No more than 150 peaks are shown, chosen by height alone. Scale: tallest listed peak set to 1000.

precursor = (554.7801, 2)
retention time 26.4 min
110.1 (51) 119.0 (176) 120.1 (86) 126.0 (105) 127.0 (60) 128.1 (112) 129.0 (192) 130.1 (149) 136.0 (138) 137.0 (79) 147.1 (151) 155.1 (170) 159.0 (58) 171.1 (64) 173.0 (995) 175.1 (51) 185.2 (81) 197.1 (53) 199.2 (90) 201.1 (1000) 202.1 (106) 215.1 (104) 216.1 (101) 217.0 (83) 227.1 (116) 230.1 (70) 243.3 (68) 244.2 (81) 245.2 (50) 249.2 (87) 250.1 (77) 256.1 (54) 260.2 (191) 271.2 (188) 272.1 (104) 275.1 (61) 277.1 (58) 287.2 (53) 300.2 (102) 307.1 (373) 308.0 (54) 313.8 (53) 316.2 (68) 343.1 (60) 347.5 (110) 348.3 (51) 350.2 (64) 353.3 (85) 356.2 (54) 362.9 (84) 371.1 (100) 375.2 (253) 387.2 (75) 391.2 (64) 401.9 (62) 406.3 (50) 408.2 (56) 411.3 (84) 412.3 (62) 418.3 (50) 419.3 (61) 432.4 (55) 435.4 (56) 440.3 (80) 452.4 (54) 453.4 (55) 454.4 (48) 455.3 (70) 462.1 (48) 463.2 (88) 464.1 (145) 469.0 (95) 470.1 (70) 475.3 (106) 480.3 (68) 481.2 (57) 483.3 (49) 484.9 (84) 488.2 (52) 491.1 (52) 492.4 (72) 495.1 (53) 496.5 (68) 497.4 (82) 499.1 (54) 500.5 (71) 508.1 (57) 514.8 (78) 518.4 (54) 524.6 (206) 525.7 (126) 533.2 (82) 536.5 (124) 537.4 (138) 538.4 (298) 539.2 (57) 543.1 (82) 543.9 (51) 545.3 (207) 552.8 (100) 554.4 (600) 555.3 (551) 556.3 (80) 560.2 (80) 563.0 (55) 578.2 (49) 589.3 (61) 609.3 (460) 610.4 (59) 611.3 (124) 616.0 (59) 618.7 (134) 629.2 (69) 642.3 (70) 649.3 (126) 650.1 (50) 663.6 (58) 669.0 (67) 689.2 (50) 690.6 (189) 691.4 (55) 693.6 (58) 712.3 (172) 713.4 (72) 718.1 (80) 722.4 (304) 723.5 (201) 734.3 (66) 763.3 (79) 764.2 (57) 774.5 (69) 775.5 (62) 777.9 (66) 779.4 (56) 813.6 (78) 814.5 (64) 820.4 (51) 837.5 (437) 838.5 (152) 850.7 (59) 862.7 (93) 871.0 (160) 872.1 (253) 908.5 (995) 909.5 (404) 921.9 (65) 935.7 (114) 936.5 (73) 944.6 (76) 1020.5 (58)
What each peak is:
ion	m/z
y(1)	147.1
y(2)	260.2
y(3)	375.2
y(4)	538.4
y(5)	609.3
y(6)	722.4
y(7)	837.5
y(8)	908.5
b(2)	201.1
b(3)	272.1
b(4)	387.2
b(7)	734.3
y(9)-NH3	1020.5
a(2)	173.0
a(3)	244.2
immonium Y	136.0
y(5) iso1	610.4
y(7) iso1	838.5
y(8) iso1	909.5
Potential peptides:
1) AEADLAYDIK (very strong, 99%)
Modified residues: none; Elemental formula: C49H77N11O18; Calculated mass: 1107.5448 Da; Mass error: +0.8 ppm; Explained intensity: 34%; Protein's organism: Ruminiclostridium cellulolyticum

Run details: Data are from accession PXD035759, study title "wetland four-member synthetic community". Experimental condition: organism: Ruminiclostridium cellulolyticum + Desulfovibrio vulgaris + Methanospirillum hungatei + Methanosaeta concilii; strain: H10 + Hildenborough + JF-1 + GP6; material: cells (quad-culture cell pellet); medium: modified VM medium with 10 g/L cellulose. Proteolytic enzyme: trypsin. Instrument = LTQ Orbitrap Elite; fragmentation = HCD. Fragment m/z values are accurate only to about 0.5.